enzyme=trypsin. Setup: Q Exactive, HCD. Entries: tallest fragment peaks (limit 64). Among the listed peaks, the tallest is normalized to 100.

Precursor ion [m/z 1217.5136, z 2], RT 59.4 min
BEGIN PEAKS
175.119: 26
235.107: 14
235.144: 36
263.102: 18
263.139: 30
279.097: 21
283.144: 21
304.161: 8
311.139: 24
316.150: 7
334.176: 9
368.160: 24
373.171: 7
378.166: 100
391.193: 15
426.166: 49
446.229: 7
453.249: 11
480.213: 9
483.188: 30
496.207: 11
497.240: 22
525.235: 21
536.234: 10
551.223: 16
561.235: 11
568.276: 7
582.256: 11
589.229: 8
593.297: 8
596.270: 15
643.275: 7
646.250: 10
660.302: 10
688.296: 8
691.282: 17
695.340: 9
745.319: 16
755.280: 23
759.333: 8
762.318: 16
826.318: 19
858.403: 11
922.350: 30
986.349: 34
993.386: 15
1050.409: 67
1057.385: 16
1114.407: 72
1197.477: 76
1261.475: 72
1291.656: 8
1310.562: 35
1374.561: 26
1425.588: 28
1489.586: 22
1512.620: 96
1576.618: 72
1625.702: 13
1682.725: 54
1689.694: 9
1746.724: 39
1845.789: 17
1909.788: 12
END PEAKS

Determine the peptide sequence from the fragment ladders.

Precursor m/z 1217.5136, charge 2+, neutral mass 2433.013 Da.

In the y series, reading runs from the C-terminus and begins at water plus a proton (19.018):
y1 175.119: +156.101 = R
y2 304.161: +129.042 = E
y3 391.193: +87.032 = S
y4 551.223: +160.030 = C(+57.02)
y6 755.280: +204.057 = a gap consistent with G + M(+15.99)
y7 826.318: +71.038 = A
y8 986.349: +160.031 = C(+57.02)
y9 1057.385: +71.036 = A
y10 1114.407: +57.022 = G
y11 1261.475: +147.068 = F
y12 1374.561: +113.086 = L/I
y13 1489.586: +115.025 = D
y14 1576.618: +87.032 = S
y15 1689.694: +113.076 = L/I
y16 1746.724: +57.030 = G
y17 1909.788: +163.064 = Y
Last y ion to MH+: 524.23 = an unread stretch

b series, N-terminal residue first, counted from a proton (1.007):
b2 263.139: +262.132 = a gap consistent with V + Y
b3 378.166: +115.027 = D
b4 525.235: +147.069 = F
b5 688.296: +163.061 = Y
b6 745.319: +57.023 = G
b7 858.403: +113.084 = L/I

Combined: (262.132 Da)DFYGLSDLFGAC(+57.02)A(204.057 Da)C(+57.02)SER. These steps give only the mass of each gap. Each L may be isoleucine.

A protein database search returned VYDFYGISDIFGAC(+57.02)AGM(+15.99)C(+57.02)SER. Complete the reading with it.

262.132: VY, 262.132 by calculation
204.057: GM(+15.99), 204.057 by calculation
Calculated mass 2433.008 Da; observed 2433.013 Da.

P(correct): 0.99
Explained peaks: 175.12 = y1 | 235.11 = internal DF-CO | 235.14 = a2 | 263.10 = internal DF | 263.14 = b2 | 279.10 = internal YD | 283.14 = internal FY-CO | 304.16 = y2 | 311.14 = internal FY | 316.15 = internal ISD | 334.18 = internal YGI | 368.16 = internal FYG | 373.17 = internal GISD | 378.17 = b3 | 391.19 = y3 | 426.17 = internal YDF | 483.19 = internal DFYG | 497.24 = a4 | 525.24 = b4 | 551.22 = y4 | 589.23 = internal YDFY | 660.30 = a5 | 688.30 = b5 | 691.28 = y6-CH4SO | 745.32 = b6 | 755.28 = y6 | 762.32 = y7-CH4SO | 826.32 = y7 | 858.40 = b7 | 922.35 = y8-CH4SO | 986.35 = y8 | 993.39 = y9-CH4SO | 1050.41 = y10-CH4SO | 1057.39 = y9 | 1114.41 = y10 | 1197.48 = y11-CH4SO | 1261.48 = y11 | 1310.56 = y12-CH4SO | 1374.56 = y12 | 1425.59 = y13-CH4SO | 1489.59 = y13 | 1512.62 = y14-CH4SO | 1576.62 = y14 | 1625.70 = y15-CH4SO | 1682.73 = y16-CH4SO | 1689.69 = y15 | 1746.72 = y16 | 1845.79 = y17-CH4SO | 1909.79 = y17